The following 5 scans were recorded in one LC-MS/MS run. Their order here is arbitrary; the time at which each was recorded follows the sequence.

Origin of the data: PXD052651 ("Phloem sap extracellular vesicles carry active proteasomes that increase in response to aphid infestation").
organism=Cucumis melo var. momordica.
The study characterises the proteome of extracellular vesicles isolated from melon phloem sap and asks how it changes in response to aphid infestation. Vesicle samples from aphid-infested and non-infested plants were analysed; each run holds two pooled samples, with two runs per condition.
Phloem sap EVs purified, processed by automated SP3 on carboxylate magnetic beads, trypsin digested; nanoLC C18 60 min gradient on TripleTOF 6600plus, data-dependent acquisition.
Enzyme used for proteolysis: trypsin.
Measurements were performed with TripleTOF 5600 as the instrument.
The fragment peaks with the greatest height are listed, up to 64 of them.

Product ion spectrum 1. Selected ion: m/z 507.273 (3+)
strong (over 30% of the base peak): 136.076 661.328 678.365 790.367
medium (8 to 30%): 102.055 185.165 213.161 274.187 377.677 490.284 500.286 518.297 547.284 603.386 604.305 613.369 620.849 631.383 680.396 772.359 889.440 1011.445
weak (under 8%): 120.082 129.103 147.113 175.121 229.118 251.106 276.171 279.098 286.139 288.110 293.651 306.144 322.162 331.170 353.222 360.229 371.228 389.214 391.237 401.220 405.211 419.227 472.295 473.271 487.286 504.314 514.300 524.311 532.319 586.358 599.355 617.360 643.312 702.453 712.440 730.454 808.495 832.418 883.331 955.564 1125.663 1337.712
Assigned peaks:
- 175.12: y1
- 274.19: y2
- 389.21: y3
- 547.28: y5
- 604.31: y6
- 661.33: y7
- 331.17: y7++
- 790.37: y8
- 889.44: y9
- 213.16: b2
- 371.23: b4
- 518.30: b5
- 631.38: b6
- 730.45: b7
- 293.65: y6-H2O++
- 643.31: y7-H2O
- 322.16: y7-H2O++
- 772.36: y8-H2O
- 353.22: b4-H2O
- 500.29: b5-H2O
- 613.37: b6-H2O
- 712.44: b7-H2O
- 185.17: a2
- 603.39: a6
- 702.45: a7
- 229.12: internal VE
- 286.14: internal VEG
- 306.14: internal GTF
- 360.23: internal FIV
- 419.23: internal LGTF
- 102.06: immonium E
- 120.08: immonium F
Likeliest peptide: VLGTFIVEGGGTDVR 99%
tR = 33.1 min

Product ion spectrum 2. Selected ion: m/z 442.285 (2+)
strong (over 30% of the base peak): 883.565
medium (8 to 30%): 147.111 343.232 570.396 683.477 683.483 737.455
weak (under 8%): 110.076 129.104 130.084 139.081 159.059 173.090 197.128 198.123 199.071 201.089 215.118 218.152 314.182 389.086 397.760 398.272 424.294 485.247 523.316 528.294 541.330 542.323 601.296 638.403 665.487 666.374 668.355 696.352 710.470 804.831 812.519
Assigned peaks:
- 147.11: y1
- 343.23: y3
- 570.40: y5
- 683.48: y6
- 812.52: y7
- 201.09: b2
- 541.33: b5
- 737.46: b7
- 130.08: y1-NH3
- 397.76: y7-H2O++
- 523.32: b5-H2O
- 173.09: a2
Likeliest peptide: AEIKVPVK 99%
tR = 21.1 min

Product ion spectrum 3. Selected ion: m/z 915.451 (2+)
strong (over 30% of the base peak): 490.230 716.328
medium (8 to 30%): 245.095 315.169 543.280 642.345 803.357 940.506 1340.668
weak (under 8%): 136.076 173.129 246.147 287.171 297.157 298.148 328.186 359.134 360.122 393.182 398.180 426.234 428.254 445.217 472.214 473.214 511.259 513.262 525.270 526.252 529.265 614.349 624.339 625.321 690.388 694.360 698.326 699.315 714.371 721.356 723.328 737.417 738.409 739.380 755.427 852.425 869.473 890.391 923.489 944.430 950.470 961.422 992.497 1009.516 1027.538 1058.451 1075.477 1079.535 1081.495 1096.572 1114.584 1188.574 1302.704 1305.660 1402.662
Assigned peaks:
- 246.15: y2
- 393.18: y3
- 490.23: y4
- 716.33: y6
- 803.36: y7
- 890.39: y8
- 961.42: y9
- 1075.48: y10
- 1188.57: y11
- 1402.66: y13
- 315.17: b3
- 428.25: b4
- 543.28: b5
- 642.35: b6
- 755.43: b7
- 869.47: b8
- 940.51: b9
- 1027.54: b10
- 1114.58: b11
- 1340.67: b13
- 426.23: y4-CH4SO
- 473.21: y4-NH3
- 698.33: y6-H2O
- 699.32: y6-NH3
- 1058.45: y10-NH3
- 297.16: b3-H2O
- 525.27: b5-H2O
- 526.25: b5-NH3
- 624.34: b6-H2O
- 625.32: b6-NH3
- 737.42: b7-H2O
- 738.41: b7-NH3
- 923.49: b9-NH3
- 1009.52: b10-H2O
- 1096.57: b11-H2O
- 287.17: a3
- 614.35: a6
- 245.10: internal PM(+15.99)
- 328.19: internal LDV
Likeliest peptide: NSLLDVLNASSPEPM(+15.99)NI 99%
tR = 41.5 min

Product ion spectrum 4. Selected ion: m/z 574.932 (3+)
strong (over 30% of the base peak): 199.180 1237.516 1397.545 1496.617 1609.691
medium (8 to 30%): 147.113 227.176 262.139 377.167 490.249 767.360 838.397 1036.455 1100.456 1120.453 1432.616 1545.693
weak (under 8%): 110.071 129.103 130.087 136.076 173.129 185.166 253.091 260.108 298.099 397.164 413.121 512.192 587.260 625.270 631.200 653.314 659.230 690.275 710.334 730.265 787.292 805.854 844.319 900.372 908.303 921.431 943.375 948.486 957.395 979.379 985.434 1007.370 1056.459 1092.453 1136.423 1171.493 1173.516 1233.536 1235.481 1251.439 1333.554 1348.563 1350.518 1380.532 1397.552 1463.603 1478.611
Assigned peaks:
- 147.11: y1
- 262.14: y2
- 377.17: y3
- 490.25: y4
- 653.31: y5
- 710.33: y6
- 767.36: y7
- 838.40: y8
- 985.43: y9
- 1100.46: y10
- 1237.52: y11
- 1397.55: y12
- 1496.62: y13
- 1609.69: y14
- 227.18: b2
- 1233.54: b11
- 129.10: y1-H2O
- 130.09: y1-NH3
- 921.43: y9-CH4SO
- 1036.46: y10-CH4SO
- 1173.52: y11-CH4SO
- 1333.55: y12-CH4SO
- 1380.53: y12-NH3
- 690.28: y12-H2O++
- 1432.62: y13-CH4SO
- 1478.61: y13-H2O
- 1545.69: y14-CH4SO
- 199.18: a2
- 253.09: internal HD
- 260.11: internal VC(+57.02)
- 298.10: internal C(+57.02)H
- 397.16: internal VC(+57.02)H
- 413.12: internal C(+57.02)HD
- 512.19: internal VC(+57.02)HD
- 110.07: immonium H
- 136.08: immonium Y
Likeliest peptide: ILVC(+57.02)HDM(+15.99)AGGYIDDK 99%
tR = 22.7 min

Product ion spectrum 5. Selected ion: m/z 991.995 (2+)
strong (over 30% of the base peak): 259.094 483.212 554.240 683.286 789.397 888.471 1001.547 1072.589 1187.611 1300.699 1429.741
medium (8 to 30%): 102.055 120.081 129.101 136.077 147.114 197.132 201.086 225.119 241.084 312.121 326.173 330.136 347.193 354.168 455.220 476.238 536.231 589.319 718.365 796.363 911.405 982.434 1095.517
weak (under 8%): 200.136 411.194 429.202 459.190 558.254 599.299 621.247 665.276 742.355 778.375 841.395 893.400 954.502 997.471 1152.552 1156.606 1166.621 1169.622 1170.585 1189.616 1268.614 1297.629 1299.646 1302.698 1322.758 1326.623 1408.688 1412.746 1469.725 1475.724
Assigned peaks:
- 147.11: y1
- 347.19: y3
- 476.24: y4
- 589.32: y5
- 718.37: y6
- 789.40: y7
- 888.47: y8
- 1001.55: y9
- 1072.59: y10
- 1187.61: y11
- 1300.70: y12
- 1429.74: y13
- 354.17: b3
- 483.21: b4
- 554.24: b5
- 683.29: b6
- 796.36: b7
- 911.41: b8
- 982.43: b9
- 1095.52: b10
- 129.10: y1-H2O
- 1169.62: y11-H2O
- 1170.59: y11-NH3
- 536.23: b5-H2O
- 665.28: b6-H2O
- 778.38: b7-H2O
- 893.40: b8-H2O
- 197.13: a2
- 326.17: a3
- 201.09: internal EA
- 241.08: internal EE-H2O
- 259.09: internal EE
- 102.06: immonium E
Likeliest peptide: (-17.03)-QLEEAEIDALVAEIEAEK 99%
tR = 50.7 min